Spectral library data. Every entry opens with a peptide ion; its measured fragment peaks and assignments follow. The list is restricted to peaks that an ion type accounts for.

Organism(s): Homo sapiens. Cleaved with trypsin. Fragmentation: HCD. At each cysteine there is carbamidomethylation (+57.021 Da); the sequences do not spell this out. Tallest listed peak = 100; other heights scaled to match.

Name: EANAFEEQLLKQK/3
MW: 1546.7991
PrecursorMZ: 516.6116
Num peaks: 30
120.082 47 imm(F)
129.104 54 y1-H2O
130.088 23 y1-NH3
147.114 41 y1
158.094 14 int(AN-CO)
173.094 26 a2
183.078 38 b2-H2O
186.089 21 int(AN)
201.089 12 b2
249.127 13 int(FE-CO)
258.147 13 y2-NH3
275.174 18 y2
277.121 15 int(FE)
297.122 100 b3-H2O
368.160 27 b4-H2O
369.141 17 b4-NH3
403.270 31 y3
434.771 15 y7-H2O++
443.775 21 y7++
499.294 39 y8-H2O++
508.297 53 y8++
581.832 94 y9++
617.351 44 y10++
629.442 17 y5
665.858 11 y11-NH3++
666.361 16 y11-NH3++ isotope
674.374 21 y11++
757.497 17 y6
886.548 26 y7
1015.590 11 y8
Assignment confidence: very high, 99%

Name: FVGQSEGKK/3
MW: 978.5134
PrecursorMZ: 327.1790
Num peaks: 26
120.081 100 imm(F)
129.102 20 y1-H2O
130.086 4 y1-NH3
147.113 7 y1
157.098 3 int(VG)
186.088 10 int(GQ)
186.124 12 int(GK)
189.087 2 int(SE-CO)
217.083 2 int(SE)
219.149 26 a2
247.144 4 b2
275.208 2 y2
315.167 2 int(EGK)
329.679 3 y6-H2O++
330.172 15 y6-NH3++
332.229 12 y3
367.196 6 y7++
443.260 3 y4-H2O
461.272 6 y4
530.288 2 y5-H2O
548.304 31 y5
659.336 6 y6-NH3
676.364 2 y6
715.375 2 y7-H2O
716.358 3 y7-NH3
733.385 17 y7
Assignment confidence: very high, 99%

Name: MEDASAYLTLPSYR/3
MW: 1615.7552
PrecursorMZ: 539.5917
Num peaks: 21
136.076 24 imm(Y)
159.076 2 int(AS)
175.119 11 y1
187.144 6 int(LT-CO)
197.128 2 int(LT-H2O)
215.138 3 int(LT)
233.095 6 a2
261.090 5 b2
261.637 13 y4++
338.180 4 y2
376.117 7 b3
425.212 8 y3
447.153 5 b4
505.242 11 y4-NH3
522.267 100 y4
587.211 3 b6-H2O
605.222 7 b6
635.351 14 y5
736.398 34 y6
768.286 9 b7
849.481 5 y7
Assignment confidence: very high, 99%

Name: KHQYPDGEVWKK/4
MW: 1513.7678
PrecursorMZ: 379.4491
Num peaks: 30
101.072 6 imm(Q)
102.055 19 imm(E)
110.072 20 imm(H)
129.102 53 y1-H2O
130.086 13 y1-NH3
136.076 100 imm(Y)
147.113 19 y1
159.092 35 imm(W)
185.092 12 int(PD-CO)
187.071 4 int(GE)
213.087 16 int(PD)
249.135 46 b2-NH3
266.123 7 int(HQ)
266.160 7 b2
270.109 12 int(PDG)
275.208 20 y2
302.096 5 int(DGE)
315.181 15 int(WK)
320.171 14 y8+++
373.714 12 y6++
376.210 6 b3-H2O
377.192 25 b3-NH3
394.219 16 b3
399.151 15 int(PDGE)
431.228 12 y7++
461.284 22 y3
479.753 22 y8++
560.357 6 y4
746.418 14 y6
861.441 18 y7
Assignment confidence: very high, 99%